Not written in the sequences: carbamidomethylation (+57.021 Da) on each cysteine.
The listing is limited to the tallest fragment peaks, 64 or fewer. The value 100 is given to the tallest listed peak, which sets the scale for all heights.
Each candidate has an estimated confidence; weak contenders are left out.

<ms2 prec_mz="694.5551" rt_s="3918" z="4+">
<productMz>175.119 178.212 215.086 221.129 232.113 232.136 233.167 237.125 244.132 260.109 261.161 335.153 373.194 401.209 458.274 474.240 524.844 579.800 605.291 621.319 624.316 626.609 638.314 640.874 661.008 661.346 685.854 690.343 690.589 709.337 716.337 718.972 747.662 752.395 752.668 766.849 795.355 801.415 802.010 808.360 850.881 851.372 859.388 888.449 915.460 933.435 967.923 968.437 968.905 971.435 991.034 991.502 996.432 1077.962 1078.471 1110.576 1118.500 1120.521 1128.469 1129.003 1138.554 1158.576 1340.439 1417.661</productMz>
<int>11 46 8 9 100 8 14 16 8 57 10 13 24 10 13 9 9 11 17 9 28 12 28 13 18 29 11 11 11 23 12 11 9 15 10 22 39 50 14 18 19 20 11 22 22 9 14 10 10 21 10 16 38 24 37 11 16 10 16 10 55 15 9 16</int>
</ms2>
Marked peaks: {"175.119": "y(1)", "232.113": "a(2)", "233.167": "LF-CO internal", "260.109": "b(2)", "261.161": "LF internal", "335.153": "y(2)", "373.194": "b(3)", "621.319": "b(5)", "626.609": "y(15)(3+)", "709.337": "y(11)(2+)", "718.972": "y(18)(3+)", "752.668": "y(19)(3+)", "766.849": "y(12)(2+)", "795.355": "y(13)(2+)", "808.360": "y(6)", "850.881": "y(14)-NH3(2+)", "859.388": "y(14)(2+)", "967.923": "y(16)(2+)", "971.435": "y(7)", "996.432": "y(17)(2+)", "1077.962": "y(18)(2+)", "1078.471": "y(18)(2+)+i", "1118.500": "y(8)", "1128.469": "y(19)(2+)", "1417.661": "y(11)"}
Top candidate: CVLFTYGGCQGN(deam)GNKFYSEKECR
Match probability: 0.99
Modified residues: deamidation on N12; Precursor error: +0.9 ppm; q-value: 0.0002; Observed mass: 2774.191 Da

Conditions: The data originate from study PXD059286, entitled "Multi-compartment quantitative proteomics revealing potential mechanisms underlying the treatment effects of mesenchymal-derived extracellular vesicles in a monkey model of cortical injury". Source organism: Macaca mulatta. Digestion enzyme: trypsin. The mass spectrometer used was Orbitrap Fusion Lumos, with HCD as the fragmentation method.